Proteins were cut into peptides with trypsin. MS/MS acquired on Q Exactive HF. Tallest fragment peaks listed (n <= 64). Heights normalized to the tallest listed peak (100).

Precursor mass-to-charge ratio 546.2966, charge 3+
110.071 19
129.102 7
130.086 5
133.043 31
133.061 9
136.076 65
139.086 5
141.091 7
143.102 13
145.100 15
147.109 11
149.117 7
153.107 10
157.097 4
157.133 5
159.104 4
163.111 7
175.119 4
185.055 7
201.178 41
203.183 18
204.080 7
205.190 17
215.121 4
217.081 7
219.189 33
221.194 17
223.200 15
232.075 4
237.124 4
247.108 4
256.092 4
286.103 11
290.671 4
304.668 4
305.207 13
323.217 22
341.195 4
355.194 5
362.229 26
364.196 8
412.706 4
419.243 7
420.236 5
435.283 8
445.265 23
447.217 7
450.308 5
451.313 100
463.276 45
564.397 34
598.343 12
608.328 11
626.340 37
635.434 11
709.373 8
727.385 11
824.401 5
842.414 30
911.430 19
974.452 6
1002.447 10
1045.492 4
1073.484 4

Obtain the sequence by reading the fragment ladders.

Neutral precursor mass: 1635.868 Da, from m/z 546.2966 at charge 3+.

y ions read from the C-terminal end; the starting point is water plus a proton (19.018):
y1 451.313: +432.295 = K(+304.21)
y2 564.397: +113.084 = L/I
y3 635.434: +71.037 = A
Final y -> MH+: 1001.44 = a gap, not read here

We read the b series from the N-terminus, starting from a proton (1.007):
b1 362.229: +361.222 = G with the terminal +304.21
b2 463.276: +101.047 = T
b3 626.340: +163.064 = Y
b4 727.385: +101.045 = T
b5 842.414: +115.029 = D
b6 1002.447: +160.033 = C(+57.02)
b7 1073.484: +71.037 = A
Beyond the last b ion, up to the whole peptide (MH+, less water): 545.38 = a gap that fits K(+304.21) + L/I (order open)

Matched to (+304.21)-GTYTDC(+57.02)AIK(+304.21), 1635.875 Da calc. The ladders do not distinguish L from I.

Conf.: secure, 99%
What each peak is:
- y1, 451.313
- y2, 564.397
- y3, 635.434
- b1, 362.229
- b2, 463.276
- b3, 626.340
- b4, 727.385
- b5, 842.414
- b6, 1002.447
- b7, 1073.484
- b2-18, 445.265
- b3-18, 608.328
- b4-18, 709.373
- b5-18, 824.401
- a2, 435.283
- a3, 598.343
- a6, 974.452
- int. C(+57.02)A-28, 204.080
- int. TD, 217.081
- int. C(+57.02)A, 232.075
- Imm-C(cam), 133.043
- Imm-Y, 136.076
- intact tag, 305.207